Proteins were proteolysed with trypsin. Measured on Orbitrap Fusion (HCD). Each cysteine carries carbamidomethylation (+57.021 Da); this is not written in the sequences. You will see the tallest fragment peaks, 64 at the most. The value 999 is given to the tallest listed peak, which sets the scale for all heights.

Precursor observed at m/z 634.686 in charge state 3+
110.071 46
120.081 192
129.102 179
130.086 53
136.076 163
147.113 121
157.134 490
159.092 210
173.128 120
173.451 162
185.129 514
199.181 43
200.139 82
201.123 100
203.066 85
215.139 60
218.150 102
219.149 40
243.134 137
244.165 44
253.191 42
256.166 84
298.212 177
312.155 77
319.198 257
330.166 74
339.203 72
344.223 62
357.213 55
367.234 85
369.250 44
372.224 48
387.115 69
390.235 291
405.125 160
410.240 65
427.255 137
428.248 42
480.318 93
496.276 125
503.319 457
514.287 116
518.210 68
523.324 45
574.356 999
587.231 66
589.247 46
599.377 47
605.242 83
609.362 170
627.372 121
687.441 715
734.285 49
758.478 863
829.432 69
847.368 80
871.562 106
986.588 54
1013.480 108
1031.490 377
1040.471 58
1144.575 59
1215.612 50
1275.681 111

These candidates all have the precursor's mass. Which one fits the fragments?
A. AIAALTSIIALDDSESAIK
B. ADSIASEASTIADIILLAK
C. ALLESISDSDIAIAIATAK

Which one? C, ALLESISDSDIAIAIATAK. A count of matched b and y ions gives 3 for A, 2 for B and 21 for C.

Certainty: 0.99
Assigned peaks: 147.113 is y1+; 218.150 is y2+; 319.198 is y3+; 390.235 is y4+; 503.319 is y5+; 574.356 is y6+; 687.441 is y7+; 344.223 is y7++; 758.478 is y8+; 871.562 is y9+; 986.588 is y10+; 1275.681 is y13+; 185.129 is b2+; 298.212 is b3+; 427.255 is b4+; 514.287 is b5+; 627.372 is b6+; 829.432 is b8+; 1031.490 is b10+; 1144.575 is b11+; 1215.612 is b12+; 129.102 is y1-H2O+; 130.086 is y1-NH3+; 200.139 is y2-H2O+; 201.123 is y2-NH3+; 372.224 is y4-H2O+; 496.276 is b5-H2O+; 609.362 is b6-H2O+; 1013.480 is b10-H2O+; 157.134 is a2+; 599.377 is a6+; 203.066 is internal SD; 215.139 is internal LE-CO; 243.134 is internal LE; 256.166 is internal AIA; 312.155 is internal LES-H2O; 330.166 is internal LES; 357.213 is internal AIAT; 369.250 is internal IAIA; 405.125 is internal SDSD